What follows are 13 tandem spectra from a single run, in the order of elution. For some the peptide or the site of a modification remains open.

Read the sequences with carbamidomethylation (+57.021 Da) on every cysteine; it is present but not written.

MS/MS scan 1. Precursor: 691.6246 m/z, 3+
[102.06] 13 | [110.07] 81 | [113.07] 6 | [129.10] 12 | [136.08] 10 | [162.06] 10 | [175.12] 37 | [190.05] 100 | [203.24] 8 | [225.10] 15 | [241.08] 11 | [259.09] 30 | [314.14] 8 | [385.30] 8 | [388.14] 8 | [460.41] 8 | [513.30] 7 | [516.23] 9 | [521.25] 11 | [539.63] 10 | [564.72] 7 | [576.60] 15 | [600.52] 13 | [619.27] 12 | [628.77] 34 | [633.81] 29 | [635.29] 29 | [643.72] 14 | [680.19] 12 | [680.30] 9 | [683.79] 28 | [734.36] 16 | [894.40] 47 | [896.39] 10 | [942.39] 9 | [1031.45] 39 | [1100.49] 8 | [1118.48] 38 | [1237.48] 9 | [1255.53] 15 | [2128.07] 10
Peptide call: (ac)-M(ox)EEELQHSHCVNCVSR [0.99]
Modifications: acetylation on the N-terminus and oxidation on M1 | Chemical formula: C81H129N27O31S3 | Protein: F-box only protein 30 (FBXO30, Q8TB52) | Protein's organism: Homo sapiens | Order not fixed by the main ion series: E2-Q6, C13-S15
Fragment annotation:
102.06,imm E
110.07,imm H
162.06,a1
175.12,y1
190.05,b1
225.10,int. HS
241.08,int. EE-H2O
259.09,int. EE
516.23,y8++
521.25,y4
619.27,y10-H2O++
635.29,y5
683.79,y11-NH3++
734.36,y6
894.40,y7
942.39,y15++
1031.45,y8
1118.48,y9
1255.53,y10

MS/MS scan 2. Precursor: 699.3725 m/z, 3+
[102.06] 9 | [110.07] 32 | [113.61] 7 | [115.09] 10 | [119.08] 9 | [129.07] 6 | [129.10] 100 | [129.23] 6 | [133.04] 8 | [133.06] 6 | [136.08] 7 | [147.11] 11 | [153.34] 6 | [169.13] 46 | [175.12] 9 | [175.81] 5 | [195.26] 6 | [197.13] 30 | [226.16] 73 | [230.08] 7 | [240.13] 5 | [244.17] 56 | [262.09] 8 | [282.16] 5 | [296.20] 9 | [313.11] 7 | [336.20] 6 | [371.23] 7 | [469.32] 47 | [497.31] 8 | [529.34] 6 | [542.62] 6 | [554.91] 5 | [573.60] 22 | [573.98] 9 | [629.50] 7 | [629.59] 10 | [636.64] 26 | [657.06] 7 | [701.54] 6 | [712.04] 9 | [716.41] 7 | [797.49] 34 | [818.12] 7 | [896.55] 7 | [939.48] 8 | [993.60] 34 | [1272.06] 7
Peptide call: IKELNN(deam)TCEPVVTQPKPK [0.45] or IKELN(deam)NTCEPVVTQPKPK [0.45]
The fragments leave the site open.
Protein: Heat shock protein 105 kDa (HSPH1, Q92598) | Protein's organism: Homo sapiens
Fragment annotation under the best match:
102.06,imm E
129.10,y1-H2O
133.04,imm C(cam)
147.11,y1
226.16,y2-H2O
244.17,y2
296.20,int. PVV
371.23,b3
469.32,y4
497.31,y9++
797.49,y7
896.55,y8
993.60,y9

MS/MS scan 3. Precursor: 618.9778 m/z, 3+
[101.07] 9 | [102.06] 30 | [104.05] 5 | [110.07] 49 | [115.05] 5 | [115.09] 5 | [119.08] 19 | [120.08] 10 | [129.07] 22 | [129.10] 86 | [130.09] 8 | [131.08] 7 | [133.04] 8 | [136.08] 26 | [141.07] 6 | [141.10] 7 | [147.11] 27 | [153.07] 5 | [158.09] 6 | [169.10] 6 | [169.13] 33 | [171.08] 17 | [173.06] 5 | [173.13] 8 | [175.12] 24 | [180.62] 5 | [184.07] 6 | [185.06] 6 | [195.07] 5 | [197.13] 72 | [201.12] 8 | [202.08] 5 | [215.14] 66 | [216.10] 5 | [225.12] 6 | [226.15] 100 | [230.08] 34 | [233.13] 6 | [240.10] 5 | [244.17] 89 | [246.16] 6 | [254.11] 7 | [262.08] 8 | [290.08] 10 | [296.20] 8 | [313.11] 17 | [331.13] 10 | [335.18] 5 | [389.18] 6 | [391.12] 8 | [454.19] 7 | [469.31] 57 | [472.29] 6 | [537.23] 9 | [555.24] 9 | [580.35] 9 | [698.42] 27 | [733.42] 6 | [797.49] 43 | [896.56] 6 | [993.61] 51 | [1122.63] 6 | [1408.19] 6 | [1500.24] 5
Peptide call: ELN(deam)NTCEPVVTQPKPK [0.45] or ELNN(deam)TCEPVVTQPKPK [0.45]
The fragments leave the site open.
Protein: Heat shock protein 105 kDa (HSPH1, Q92598) | Protein's organism: Homo sapiens
Fragment annotation under the best match:
101.07,imm Q
102.06,a1
129.10,y1-H2O
130.09,y1-NH3
133.04,imm C(cam)
147.11,y1
215.14,a2
225.12,b2-H2O
226.15,y2-H2O
244.17,y2
296.20,int. PVV
313.11,int. N(deam)NT-H2O
331.13,int. N(deam)NT
454.19,b4-H2O
469.31,y4
555.24,b5-H2O
580.35,y5-NH3
698.42,y6
797.49,y7
896.56,y8
993.61,y9

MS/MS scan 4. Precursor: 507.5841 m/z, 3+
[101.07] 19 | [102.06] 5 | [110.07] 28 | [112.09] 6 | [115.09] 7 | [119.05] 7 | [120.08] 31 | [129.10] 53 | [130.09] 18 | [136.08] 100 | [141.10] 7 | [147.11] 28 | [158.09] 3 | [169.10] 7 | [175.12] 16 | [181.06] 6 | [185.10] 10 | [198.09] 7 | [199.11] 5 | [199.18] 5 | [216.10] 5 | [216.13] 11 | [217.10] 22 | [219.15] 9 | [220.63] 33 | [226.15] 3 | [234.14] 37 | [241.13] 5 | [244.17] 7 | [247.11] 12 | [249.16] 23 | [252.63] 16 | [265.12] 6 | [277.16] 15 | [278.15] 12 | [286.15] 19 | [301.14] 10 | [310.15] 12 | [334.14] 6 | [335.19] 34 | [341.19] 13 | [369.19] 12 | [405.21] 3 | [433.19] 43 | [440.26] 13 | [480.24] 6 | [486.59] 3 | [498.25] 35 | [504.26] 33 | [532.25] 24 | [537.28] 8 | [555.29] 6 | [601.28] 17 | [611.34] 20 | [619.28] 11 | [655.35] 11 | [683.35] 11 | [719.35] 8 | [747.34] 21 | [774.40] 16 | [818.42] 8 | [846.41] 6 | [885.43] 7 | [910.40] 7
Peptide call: REM(ox)VSQYLYTSK [0.99]
Modifications: oxidation on M3 | Chemical formula: C66H105N17O22S | Protein: Protein diaphanous homolog 1 (DIAPH1, O60610) | Protein's organism: Homo sapiens | Order not fixed by the main ion series: R1-E2
Fragment annotation:
101.07,imm Q
102.06,imm E
112.09,imm R-NH3
129.10,y1-H2O
130.09,y1-NH3
136.08,imm Y
147.11,y1
198.09,int. SQ-H2O
216.10,int. SQ
216.13,y2-H2O
217.10,b3++
234.14,y2
247.11,int. YT-H2O
249.16,int. YL-CO
265.12,int. YT
277.16,int. YL
286.15,b2
301.14,b5-H2O++
310.15,b5++
335.19,y3
369.19,b3-CH4SO
405.21,int. QYL
433.19,b3
480.24,y4-H2O
498.25,y4
504.26,a4
532.25,b4
555.29,b5-CH4SO
601.28,b5-H2O
611.34,y5
619.28,b5
683.35,b6-CH4SO
719.35,a6
747.34,b6
774.40,y6
846.41,b7-CH4SO
885.43,y7-NH3
910.40,b7

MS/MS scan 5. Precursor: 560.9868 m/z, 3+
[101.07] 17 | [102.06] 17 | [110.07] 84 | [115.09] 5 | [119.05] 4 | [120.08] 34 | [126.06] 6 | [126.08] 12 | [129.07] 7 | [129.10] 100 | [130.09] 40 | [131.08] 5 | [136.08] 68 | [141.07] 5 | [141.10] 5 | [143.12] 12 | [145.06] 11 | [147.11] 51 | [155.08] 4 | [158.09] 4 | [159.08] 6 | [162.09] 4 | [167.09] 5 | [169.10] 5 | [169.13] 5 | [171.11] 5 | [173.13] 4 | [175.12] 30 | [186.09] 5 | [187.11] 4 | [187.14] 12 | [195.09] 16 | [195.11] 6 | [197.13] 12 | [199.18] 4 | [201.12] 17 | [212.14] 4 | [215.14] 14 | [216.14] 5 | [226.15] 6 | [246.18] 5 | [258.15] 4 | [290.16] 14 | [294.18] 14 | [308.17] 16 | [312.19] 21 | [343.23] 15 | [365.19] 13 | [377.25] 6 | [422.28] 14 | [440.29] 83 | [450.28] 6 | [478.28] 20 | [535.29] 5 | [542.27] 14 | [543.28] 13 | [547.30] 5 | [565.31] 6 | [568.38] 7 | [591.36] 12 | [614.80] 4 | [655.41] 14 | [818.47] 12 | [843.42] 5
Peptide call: LGHGLLSGQYSKPPVK [0.99]
Modifications: none | Chemical formula: C77H125N21O21 | Protein: Ubiquitin carboxyl-terminal hydrolase 13 (USP13, Q92995) | Protein's organism: Homo sapiens | Order not fixed by the main ion series: L1-G2, S7-Q9
Fragment annotation:
101.07,imm Q
110.07,imm H
129.10,y1-H2O
130.09,y1-NH3
136.08,imm Y
143.12,a2
145.06,int. SG
147.11,y1
158.09,int. GQ-CO
167.09,int. GH-CO
169.13,int. PV-CO
171.11,b2
173.13,int. LS-CO
186.09,int. GQ
195.09,int. GH
195.11,int. PP
197.13,int. PV
201.12,int. LS
216.14,int. SK
226.15,int. KP
246.18,y2
258.15,int. LSG
290.16,b3-H2O
294.18,int. PPV
308.17,b3
343.23,y3
365.19,b4
422.28,y4-H2O
440.29,y4
450.28,a5
478.28,b5
568.38,y5
591.36,b6
655.41,y6
818.47,y7

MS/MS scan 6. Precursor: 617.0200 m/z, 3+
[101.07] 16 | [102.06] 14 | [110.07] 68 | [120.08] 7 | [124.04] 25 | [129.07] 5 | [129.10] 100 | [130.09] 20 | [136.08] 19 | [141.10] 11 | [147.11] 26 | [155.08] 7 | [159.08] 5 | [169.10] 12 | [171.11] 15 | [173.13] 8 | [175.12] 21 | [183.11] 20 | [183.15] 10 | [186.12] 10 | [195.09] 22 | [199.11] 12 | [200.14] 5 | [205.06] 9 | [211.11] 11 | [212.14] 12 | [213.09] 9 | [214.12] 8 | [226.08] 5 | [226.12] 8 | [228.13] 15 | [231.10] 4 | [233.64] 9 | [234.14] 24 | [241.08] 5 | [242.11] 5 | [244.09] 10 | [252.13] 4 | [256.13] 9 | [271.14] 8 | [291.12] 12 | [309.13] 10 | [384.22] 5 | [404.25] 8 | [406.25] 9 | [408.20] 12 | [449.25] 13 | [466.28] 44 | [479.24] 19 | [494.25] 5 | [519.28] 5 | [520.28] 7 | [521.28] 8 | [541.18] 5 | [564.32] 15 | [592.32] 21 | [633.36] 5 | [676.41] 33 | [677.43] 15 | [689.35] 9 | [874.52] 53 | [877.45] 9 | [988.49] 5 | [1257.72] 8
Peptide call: HGNVALPGTKPTPIPPPR [0.99]
Modifications: none | Chemical formula: C84H137N25O22 | Protein: Ras and Rab interactor 2 (RIN2, Q8WYP3) | Protein's organism: Homo sapiens | Order not fixed by the main ion series: H1-G2, P7-K10, P11-T12, P13-I14
Fragment annotation:
110.07,imm H
175.12,y1
195.09,b2
233.64,y4++
256.13,int. PGT
271.14,int. GNV
291.12,b3-H2O
309.13,b3
384.22,int. PGTK
408.20,b4
449.25,y4-NH3
466.28,y4
479.24,b5
564.32,a6
592.32,b6
676.41,y6
874.52,y8

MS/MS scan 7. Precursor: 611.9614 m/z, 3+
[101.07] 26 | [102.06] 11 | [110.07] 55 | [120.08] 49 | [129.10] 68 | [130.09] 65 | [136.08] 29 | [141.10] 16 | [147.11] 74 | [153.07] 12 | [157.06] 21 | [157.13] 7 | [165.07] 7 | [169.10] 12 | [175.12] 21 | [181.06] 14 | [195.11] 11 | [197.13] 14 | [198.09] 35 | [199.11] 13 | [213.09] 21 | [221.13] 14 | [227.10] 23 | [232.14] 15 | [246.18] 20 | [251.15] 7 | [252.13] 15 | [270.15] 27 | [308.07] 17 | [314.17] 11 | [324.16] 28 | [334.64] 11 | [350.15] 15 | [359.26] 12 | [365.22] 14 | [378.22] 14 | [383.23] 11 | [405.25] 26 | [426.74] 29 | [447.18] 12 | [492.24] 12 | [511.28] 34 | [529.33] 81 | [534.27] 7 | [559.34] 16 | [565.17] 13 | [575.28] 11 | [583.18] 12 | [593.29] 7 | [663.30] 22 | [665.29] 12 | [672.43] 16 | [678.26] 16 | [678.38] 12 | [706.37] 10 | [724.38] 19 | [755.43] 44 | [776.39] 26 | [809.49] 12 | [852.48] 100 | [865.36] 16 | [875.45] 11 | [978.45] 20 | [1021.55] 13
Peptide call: TSM(ox)CSIQSAPPEPATLK [0.90]
Modifications: oxidation on M3 | Chemical formula: C76H128N20O28S2 | Protein: Calpastatin (CAST, P20810) | Protein's organism: Homo sapiens | Order not fixed by the main ion series: T1-S5, I6-A9, P11-E12, P13-L16
Fragment annotation:
101.07,imm Q
102.06,imm E
129.10,y1-H2O
130.09,y1-NH3
147.11,y1
252.13,int. PAT-H2O
270.15,int. PAT
324.16,int. PPE
378.22,y7++
383.23,int. PATL
426.74,y8++
492.24,int. PPEPA
529.33,y5
565.17,b5-H2O
583.18,b5
593.29,int. PPEPAT
678.26,b6-H2O
755.43,y7
852.48,y8

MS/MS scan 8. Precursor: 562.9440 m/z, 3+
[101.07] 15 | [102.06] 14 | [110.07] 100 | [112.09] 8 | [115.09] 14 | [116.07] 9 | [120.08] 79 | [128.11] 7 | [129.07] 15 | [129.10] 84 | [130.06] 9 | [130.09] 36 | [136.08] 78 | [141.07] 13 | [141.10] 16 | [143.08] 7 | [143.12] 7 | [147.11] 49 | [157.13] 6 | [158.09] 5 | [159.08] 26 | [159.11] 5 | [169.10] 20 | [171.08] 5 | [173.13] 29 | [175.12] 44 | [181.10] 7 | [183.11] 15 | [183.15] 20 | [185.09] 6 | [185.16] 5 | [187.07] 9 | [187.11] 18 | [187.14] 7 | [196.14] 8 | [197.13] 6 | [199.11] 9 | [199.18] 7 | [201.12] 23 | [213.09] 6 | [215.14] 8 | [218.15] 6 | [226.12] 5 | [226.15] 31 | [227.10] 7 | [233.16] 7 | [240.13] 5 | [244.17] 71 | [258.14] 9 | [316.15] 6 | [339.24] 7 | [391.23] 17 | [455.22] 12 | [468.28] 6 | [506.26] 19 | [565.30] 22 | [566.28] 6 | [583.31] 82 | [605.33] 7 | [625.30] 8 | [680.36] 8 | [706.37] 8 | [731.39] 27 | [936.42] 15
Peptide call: KPIEDPAN(deam)DTVDFPK [0.99]
Modifications: deamidation on N8 | Chemical formula: C75H115N17O27 | Protein: Catenin delta-1 (CTNND1, O60716) | Protein's organism: Homo sapiens | Order not fixed by the main ion series: K1-P2, A7-D9
Fragment annotation:
102.06,imm E
120.08,imm F
129.10,y1-H2O
130.09,y1-NH3
147.11,y1
226.15,b2
244.17,y2
316.15,int. DTV
339.24,b3
391.23,y3
468.28,b4
506.26,y4
565.30,b5-H2O
566.28,b5-NH3
583.31,b5
605.33,y5
680.36,b6
706.37,y6

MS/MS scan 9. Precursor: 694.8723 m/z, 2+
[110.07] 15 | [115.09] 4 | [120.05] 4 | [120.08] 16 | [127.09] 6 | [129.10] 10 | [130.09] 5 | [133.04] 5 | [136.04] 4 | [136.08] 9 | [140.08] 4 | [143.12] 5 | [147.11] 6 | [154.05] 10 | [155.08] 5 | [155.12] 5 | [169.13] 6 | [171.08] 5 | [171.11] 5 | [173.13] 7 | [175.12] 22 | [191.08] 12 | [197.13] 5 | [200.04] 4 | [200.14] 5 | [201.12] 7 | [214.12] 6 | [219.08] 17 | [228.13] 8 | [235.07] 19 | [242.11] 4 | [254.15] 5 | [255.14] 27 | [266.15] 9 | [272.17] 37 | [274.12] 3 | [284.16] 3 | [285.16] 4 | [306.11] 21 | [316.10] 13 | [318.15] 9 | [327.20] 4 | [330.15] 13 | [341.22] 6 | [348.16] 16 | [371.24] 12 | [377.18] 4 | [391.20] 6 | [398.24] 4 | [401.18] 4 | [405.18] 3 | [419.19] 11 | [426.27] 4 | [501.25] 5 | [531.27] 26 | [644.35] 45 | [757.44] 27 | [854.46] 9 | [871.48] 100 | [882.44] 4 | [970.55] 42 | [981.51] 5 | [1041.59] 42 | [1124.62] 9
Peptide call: LSM(ox)AVNLLCVPR [0.99]
Modifications: oxidation on M3 | Chemical formula: C59H105N17O17S2 | Protein: Ras-interacting protein 1 (RASIP1, Q5U651) | Protein's organism: Homo sapiens | Order not fixed by the main ion series: L1-S2
Fragment annotation:
133.04,imm C(cam)
143.12,int. AV-CO
169.13,int. VP-CO
171.11,int. AV
173.13,a2
175.12,y1
191.08,int. M(ox)A-CO
197.13,int. VP
200.14,int. NL-CO
201.12,b2
214.12,int. VN
219.08,int. M(ox)A
228.13,int. NL
235.07,int. SM(ox)
255.14,y2-NH3
272.17,y2
274.12,int. LC
284.16,b3-CH4SO
285.16,int. AVN
306.11,int. SM(ox)A
318.15,int. M(ox)AV
327.20,int. VNL
330.15,b3-H2O
341.22,int. NLL
348.16,b3
371.24,y3
391.20,a4
398.24,int. AVNL
401.18,b4-H2O
419.19,b4
501.25,int. NLLC
531.27,y4
644.35,y5
757.44,y6
854.46,y7-NH3
871.48,y7
970.55,y8
1041.59,y9
1124.62,y10-CH4SO

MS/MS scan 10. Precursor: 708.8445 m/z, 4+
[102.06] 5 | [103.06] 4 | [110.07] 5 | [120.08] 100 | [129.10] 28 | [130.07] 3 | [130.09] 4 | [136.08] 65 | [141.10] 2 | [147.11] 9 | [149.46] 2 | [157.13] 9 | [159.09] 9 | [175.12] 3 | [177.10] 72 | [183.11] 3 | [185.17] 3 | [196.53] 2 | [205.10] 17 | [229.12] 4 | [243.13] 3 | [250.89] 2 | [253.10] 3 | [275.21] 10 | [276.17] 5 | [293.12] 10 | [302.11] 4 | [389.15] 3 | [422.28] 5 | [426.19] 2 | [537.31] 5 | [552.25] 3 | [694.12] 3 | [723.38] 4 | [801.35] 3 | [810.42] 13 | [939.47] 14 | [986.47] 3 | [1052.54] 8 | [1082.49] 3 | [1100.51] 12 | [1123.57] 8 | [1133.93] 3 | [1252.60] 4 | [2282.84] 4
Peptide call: GFLDALDHAGYSGLYEAIESWDFKK [0.90]
Modifications: none | Chemical formula: C132H186N30O40 | Protein: Antiviral innate immune response receptor RIG-I (RIGI, O95786) | Protein's organism: Homo sapiens | Order not fixed by the main ion series: G1-F2, L3-Y15
Fragment annotation:
102.06,imm E
110.07,imm H
120.08,imm F
129.10,y1-H2O
130.09,y1-NH3
136.08,imm Y
147.11,y1
159.09,imm W
177.10,a2
205.10,b2
229.12,int. LD
243.13,int. IE
253.10,int. DH
275.21,y2
276.17,int. FK
293.12,int. YE
302.11,int. WD
389.15,int. SWD
422.28,y3
537.31,y4
723.38,y5
810.42,y6
939.47,y7
1052.54,y8
1123.57,y9
1252.60,y10

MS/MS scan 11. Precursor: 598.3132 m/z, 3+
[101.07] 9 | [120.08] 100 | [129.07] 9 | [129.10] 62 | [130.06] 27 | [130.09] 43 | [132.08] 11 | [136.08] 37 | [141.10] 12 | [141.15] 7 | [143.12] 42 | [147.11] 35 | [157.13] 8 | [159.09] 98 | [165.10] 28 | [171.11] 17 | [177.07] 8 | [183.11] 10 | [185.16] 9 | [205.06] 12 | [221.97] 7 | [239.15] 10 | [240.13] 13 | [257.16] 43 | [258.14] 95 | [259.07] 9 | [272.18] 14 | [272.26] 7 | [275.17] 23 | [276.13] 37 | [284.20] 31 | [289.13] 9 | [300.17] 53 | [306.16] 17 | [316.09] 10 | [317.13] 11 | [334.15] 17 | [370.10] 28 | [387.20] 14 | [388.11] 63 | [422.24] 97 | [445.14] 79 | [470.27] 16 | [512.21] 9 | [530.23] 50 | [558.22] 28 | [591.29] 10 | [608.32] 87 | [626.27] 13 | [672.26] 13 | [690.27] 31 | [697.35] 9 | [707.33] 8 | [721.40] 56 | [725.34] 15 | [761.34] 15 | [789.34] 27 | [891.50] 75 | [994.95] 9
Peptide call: EEM(ox)GIGGVLGLLWFQK [0.99]
Modifications: oxidation on M3 | Chemical formula: C83H129N19O23S | Protein: ATP-citrate synthase (ACLY, P53396) | Protein's organism: Homo sapiens | Order not fixed by the main ion series: E1-G7, G10-L11
Fragment annotation:
101.07,imm Q
120.08,imm F
129.10,y1-H2O
130.09,y1-NH3
143.12,int. GI-CO
147.11,y1
159.09,imm W
171.11,int. GI
177.07,int. M(ox)G-CO
205.06,int. M(ox)G
257.16,y2-H2O
258.14,y2-NH3
272.18,int. LW-CO
275.17,y2
276.13,int. FQ
284.20,int. LGL
300.17,int. LW
306.16,int. WF-CO
334.15,int. WF
388.11,b3-H2O
422.24,y3
445.14,b4-H2O
470.27,int. GLLW
558.22,b5-H2O
591.29,y4-NH3
608.32,y4
626.27,b7-CH4SO
672.26,b7-H2O
690.27,b7
721.40,y5
725.34,b8-CH4SO
789.34,b8
891.50,y7

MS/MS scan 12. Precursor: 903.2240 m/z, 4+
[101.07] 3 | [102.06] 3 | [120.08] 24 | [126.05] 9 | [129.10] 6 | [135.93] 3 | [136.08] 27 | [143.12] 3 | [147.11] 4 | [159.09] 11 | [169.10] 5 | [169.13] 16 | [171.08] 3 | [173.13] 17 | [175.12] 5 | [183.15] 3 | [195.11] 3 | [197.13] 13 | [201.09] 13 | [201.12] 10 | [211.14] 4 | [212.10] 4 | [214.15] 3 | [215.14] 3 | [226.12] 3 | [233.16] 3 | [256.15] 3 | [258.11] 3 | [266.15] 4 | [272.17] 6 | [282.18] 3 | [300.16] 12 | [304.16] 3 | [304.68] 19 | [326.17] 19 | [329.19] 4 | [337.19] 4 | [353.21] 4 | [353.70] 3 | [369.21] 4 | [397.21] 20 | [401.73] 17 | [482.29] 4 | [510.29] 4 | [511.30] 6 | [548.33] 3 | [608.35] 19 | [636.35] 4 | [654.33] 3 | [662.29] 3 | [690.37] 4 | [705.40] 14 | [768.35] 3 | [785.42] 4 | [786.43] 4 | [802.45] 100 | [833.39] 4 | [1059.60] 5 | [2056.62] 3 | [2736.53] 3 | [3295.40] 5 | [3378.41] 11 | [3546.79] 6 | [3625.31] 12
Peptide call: AEVTGYFPLGTWYDLQTVPVEALGSLPPPPAAPR [0.90]
Modifications: none | Chemical formula: C170H253N39O48 | Protein: Lysosomal alpha-glucosidase (GAA, P10253) | Protein's organism: Homo sapiens | Order not fixed by the main ion series: A1-E2, T4-F7, P8-L23, G24-L26, P30-A32
Fragment annotation:
101.07,imm Q
102.06,imm E
120.08,imm F
136.08,imm Y
159.09,imm W
169.10,int. PA
169.13,int. VP-CO
173.13,int. VT-CO
175.12,y1
183.15,int. PL-CO
195.11,int. PP
197.13,int. VP
201.09,b2
201.12,int. VT
211.14,int. PL
256.15,y5++
266.15,int. PPA
272.17,y2
300.16,b3
304.68,y6++
326.17,int. PVE
337.19,int. PPAA
353.21,y7++
369.21,int. PLGT
397.21,int. PVEA
401.73,y8++
510.29,int. PVEAL
511.30,y5
608.35,y6
705.40,y7
768.35,b7
785.42,y8-NH3
786.43,y8-NH3 isotope
802.45,y8
1059.60,y11

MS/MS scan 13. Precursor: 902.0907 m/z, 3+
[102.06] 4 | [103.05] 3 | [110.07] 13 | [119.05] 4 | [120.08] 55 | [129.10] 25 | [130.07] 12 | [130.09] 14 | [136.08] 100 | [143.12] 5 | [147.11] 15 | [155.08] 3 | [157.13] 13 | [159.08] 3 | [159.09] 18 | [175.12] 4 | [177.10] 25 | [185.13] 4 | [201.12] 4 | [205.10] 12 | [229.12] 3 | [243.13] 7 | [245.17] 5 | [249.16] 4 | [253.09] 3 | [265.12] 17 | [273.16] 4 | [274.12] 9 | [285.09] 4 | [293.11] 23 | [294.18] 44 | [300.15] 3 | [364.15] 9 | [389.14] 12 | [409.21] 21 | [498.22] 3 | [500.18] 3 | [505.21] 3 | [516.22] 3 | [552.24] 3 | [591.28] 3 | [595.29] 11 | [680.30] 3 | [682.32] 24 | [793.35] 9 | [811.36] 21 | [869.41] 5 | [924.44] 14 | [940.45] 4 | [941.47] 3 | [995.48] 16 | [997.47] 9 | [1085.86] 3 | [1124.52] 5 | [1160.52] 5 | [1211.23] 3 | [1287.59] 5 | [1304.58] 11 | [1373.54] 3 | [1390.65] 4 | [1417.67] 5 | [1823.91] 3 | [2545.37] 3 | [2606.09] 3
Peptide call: GFLDALDHAGYSGLYEAIESWDFK [0.99]
Modifications: none | Chemical formula: C126H174N28O39 | Protein: Antiviral innate immune response receptor RIG-I (RIGI, O95786) | Protein's organism: Homo sapiens | Order not fixed by the main ion series: G1-F2, L3-H8, S12-G13
Fragment annotation:
102.06,imm E
110.07,imm H
120.08,imm F
129.10,y1-H2O
130.09,y1-NH3
136.08,imm Y
147.11,y1
157.13,int. AL-CO
159.09,imm W
177.10,a2
185.13,int. AL
201.12,int. LD-CO
205.10,b2
229.12,int. LD
243.13,int. IE
253.09,int. DH
265.12,int. YE-CO
274.12,int. SW
293.11,int. YE
294.18,y2
300.15,int. LDA
364.15,int. YEA
389.14,int. SWD
409.21,y3
595.29,y4
682.32,y5
793.35,y6-H2O
811.36,y6
869.41,b8
924.44,y7
940.45,b9
995.48,y8
997.47,b10
1124.52,y9
1160.52,b11
1287.59,y10
1304.58,b13
1417.67,b14

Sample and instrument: Species: Homo sapiens. Systematic proteome study of the inflammatory response of primary human endothelial cells and fibroblasts stimulated with interleukin 1-beta, with cells fractionated into secreted, cytoplasmic and nuclear proteins. This dataset holds the cytoplasmic fraction of stimulated umbilical vein endothelial cells only; unstimulated controls are in a separate dataset. Experimental condition: strain: HUVEC (primary human umbilical vein endothelial cells); material: endothelial cells; treatment: interleukin 1-beta; extract: cytoplasmic fraction; method: Q Exactive, data-dependent acquisition, label-free. Protein cleavage by trypsin. Precursor fragmentation: HCD.